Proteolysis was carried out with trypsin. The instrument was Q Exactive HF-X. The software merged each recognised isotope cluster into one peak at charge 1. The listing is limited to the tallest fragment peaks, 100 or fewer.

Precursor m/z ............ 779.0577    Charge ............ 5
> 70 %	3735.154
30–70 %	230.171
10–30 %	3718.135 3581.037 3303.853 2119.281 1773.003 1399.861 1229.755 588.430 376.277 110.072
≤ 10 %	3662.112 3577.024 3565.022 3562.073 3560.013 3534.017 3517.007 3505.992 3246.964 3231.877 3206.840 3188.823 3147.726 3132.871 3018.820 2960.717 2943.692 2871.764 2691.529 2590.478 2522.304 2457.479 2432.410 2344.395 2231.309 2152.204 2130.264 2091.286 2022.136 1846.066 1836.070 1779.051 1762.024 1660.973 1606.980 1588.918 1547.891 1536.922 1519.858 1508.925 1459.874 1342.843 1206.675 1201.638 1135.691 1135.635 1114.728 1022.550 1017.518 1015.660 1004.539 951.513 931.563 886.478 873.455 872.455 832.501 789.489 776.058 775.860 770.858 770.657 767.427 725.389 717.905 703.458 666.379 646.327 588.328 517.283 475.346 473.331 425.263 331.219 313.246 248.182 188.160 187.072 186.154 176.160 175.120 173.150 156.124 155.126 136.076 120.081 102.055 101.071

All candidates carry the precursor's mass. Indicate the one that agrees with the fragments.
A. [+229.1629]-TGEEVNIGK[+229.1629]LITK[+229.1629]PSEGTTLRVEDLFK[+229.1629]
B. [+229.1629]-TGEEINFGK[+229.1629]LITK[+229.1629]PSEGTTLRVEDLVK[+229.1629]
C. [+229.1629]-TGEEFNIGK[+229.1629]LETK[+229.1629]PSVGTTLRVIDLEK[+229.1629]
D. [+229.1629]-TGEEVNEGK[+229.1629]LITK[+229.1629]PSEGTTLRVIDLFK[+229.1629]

Answer: B

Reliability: almost certain
What each peak is: y1+ 376.277, y2+ 475.346, y3+ 588.430, y4+ 703.458, y5+ 832.501, y6+ 931.563, y11+ 1459.874, y12+ 1588.918, y14+ 1773.003, y15+ 2130.264, y16+ 2231.309, y17+ 2344.395, y18+ 2457.479, y20+ 2871.764, y21+ 3018.820, y22+ 3132.871, b1+ 331.219, b3+ 517.283, b4+ 646.327, b6+ 873.455, b9++ 717.905, b10+ 1547.891, b11+ 1660.973, b12+ 1762.024, b13+ 2119.281, b16+ 2432.410, b18+ 2590.478, b19+ 2691.529, b21+ 2960.717, b23+ 3188.823, b24+ 3303.853, b21-NH3+ 2943.692, a13+ 2091.286, immonium E 102.055, immonium F 120.081, whole tag 230.171